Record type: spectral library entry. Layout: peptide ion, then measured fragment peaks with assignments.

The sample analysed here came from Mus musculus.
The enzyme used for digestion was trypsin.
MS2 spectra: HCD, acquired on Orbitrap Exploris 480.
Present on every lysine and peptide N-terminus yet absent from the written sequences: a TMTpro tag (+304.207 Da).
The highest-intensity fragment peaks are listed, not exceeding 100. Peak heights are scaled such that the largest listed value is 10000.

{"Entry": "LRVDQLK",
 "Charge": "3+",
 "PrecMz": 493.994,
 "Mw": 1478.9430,
 "peaks": [[120.082, 1191], [136.077, 564], [140.083, 424], [174.154, 443], [175.121, 1106], [230.172, 2810], [233.182, 530], [244.095, 493], [258.679, 493], [287.706, 1616, "b2++"], [296.712, 452], [305.216, 2011, "intact tag"], [358.762, 1063], [388.291, 851], [390.307, 611, "a1"], [394.253, 414], [394.755, 8827, "b4++"], [418.302, 1587, "b1"], [435.329, 630], [451.324, 5680, "y1"], [458.784, 1294, "b5++"], [467.790, 453], [501.329, 896], [515.327, 643, "b6++"], [524.334, 2628], [532.383, 424], [557.378, 2837, "b2-NH3"], [564.409, 2640, "y2"], [588.380, 1242], [624.398, 1117], [625.903, 2562], [626.367, 717], [627.364, 933], [628.364, 1124], [631.375, 1055], [632.379, 1317], [633.382, 2195], [645.404, 427], [651.405, 983], [651.903, 1240], [653.413, 463], [653.912, 728], [654.412, 1303], [656.447, 1533, "b3-NH3"], [659.421, 1728], [659.918, 4140], [660.378, 418], [660.417, 7298], [661.385, 450], [661.921, 6233], [662.423, 8375], [662.925, 9813], [663.426, 10000], [674.459, 720, "y3-H2O"], [675.440, 1081, "y3-NH3"], [676.418, 515], [677.424, 722], [692.468, 2130, "y3"], [771.475, 1679, "b4-NH3"], [788.502, 2980, "b4"], [807.498, 924, "y4"], [891.534, 719], [892.537, 758], [899.535, 844, "b5-NH3"], [916.561, 831, "b5"], [1001.655, 1241, "a6"], [1029.651, 587, "b6"], [1047.662, 575], [1089.652, 417], [1093.675, 549], [1094.674, 737], [1095.680, 904], [1096.678, 1103], [1140.664, 643], [1141.666, 788], [1146.689, 533], [1148.690, 823], [1150.694, 737], [1151.695, 1035], [1152.704, 1048], [1153.701, 1157], [1155.693, 2363], [1157.691, 3285], [1159.687, 4979], [1163.711, 1895], [1165.708, 4684], [1167.717, 5770], [1169.640, 415], [1169.724, 7930], [1171.724, 6026], [1175.756, 951], [1183.688, 414], [1185.691, 764], [1187.683, 662], [1188.682, 1077], [1191.699, 692], [1193.705, 1076], [1195.710, 1494], [1197.717, 1364], [1199.723, 1045]]}
Reliability: 99%